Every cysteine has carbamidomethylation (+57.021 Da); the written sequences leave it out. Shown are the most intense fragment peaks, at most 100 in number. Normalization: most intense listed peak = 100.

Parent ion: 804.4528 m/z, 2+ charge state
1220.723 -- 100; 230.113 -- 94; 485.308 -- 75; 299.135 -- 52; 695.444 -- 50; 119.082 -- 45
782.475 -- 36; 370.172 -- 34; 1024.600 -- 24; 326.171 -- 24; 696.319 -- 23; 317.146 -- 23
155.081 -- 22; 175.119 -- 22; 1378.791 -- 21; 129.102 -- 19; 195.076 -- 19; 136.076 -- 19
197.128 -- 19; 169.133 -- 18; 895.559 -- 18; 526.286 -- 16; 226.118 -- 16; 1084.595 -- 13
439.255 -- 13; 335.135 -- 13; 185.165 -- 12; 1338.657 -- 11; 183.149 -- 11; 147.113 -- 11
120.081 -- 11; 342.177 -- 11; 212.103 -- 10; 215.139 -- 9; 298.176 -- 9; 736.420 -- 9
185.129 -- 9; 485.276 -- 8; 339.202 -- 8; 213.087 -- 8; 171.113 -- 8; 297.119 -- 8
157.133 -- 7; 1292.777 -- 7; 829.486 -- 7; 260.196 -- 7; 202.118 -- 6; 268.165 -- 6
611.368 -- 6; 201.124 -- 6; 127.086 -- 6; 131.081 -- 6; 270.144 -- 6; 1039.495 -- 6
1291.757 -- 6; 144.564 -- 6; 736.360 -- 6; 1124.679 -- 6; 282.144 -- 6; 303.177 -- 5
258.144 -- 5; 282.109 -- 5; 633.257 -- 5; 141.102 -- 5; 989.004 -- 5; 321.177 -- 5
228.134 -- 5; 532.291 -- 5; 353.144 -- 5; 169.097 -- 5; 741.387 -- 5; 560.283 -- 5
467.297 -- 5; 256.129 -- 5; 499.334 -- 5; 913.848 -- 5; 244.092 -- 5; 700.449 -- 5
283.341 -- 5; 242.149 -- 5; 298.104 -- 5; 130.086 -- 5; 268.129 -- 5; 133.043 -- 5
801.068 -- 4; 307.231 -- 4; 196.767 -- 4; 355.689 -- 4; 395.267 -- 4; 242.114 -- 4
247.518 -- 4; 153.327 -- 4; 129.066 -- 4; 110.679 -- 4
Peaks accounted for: [(147.113, "y1 +K"), (260.196, "y2 +L"), (485.308, "y4 +PQ"), (695.444, "y6 +PL"), (782.475, "y7 +S"), (895.559, "y8 +L"), (1024.600, "y9 +E"), (1220.723, "y11 +PV"), (1291.757, "y12 +A"), (1378.791, "y13 +S"), (230.113, "b2 +TQ"), (317.146, "b3 +S"), (129.102, "y1-H2O"), (130.086, "y1-NH3"), (467.297, "y4-H2O"), (212.103, "b2-H2O"), (213.087, "b2-NH3"), (299.135, "b3-H2O"), (370.172, "b4-H2O"), (696.319, "b7-NH3"), (202.118, "a2"), (141.102, "int. AP-CO"), (169.097, "int. AP"), (169.133, "int. PV-CO"), (197.128, "int. PV"), (201.124, "int. LS"), (226.118, "int. PQ"), (242.149, "int. QL"), (256.129, "int. SAP"), (268.165, "int. APV"), (298.176, "int. LSP"), (326.171, "int. PVE"), (339.202, "int. LPQ"), (439.255, "int. PVEL"), (526.286, "int. PVELS")]
Likeliest peptide: TQSAPVELSPLPQLK
Probability: 99%
Modified residues: none | Calculated monoisotopic mass: 1606.8930 Da | Precursor error: -1.2 ppm | Matched intensity: 62% | Measured neutral mass: 1606.891 Da | Residues the ladder does not order: T1-Q2, P5-V6, P10-L11, P12-Q13

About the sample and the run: The sample was sourced from Dicentrarchus labrax. Conditions of this sample: material: liver; time: 85 days of feeding. Protein cleavage by trypsin. Instrument | Q Exactive.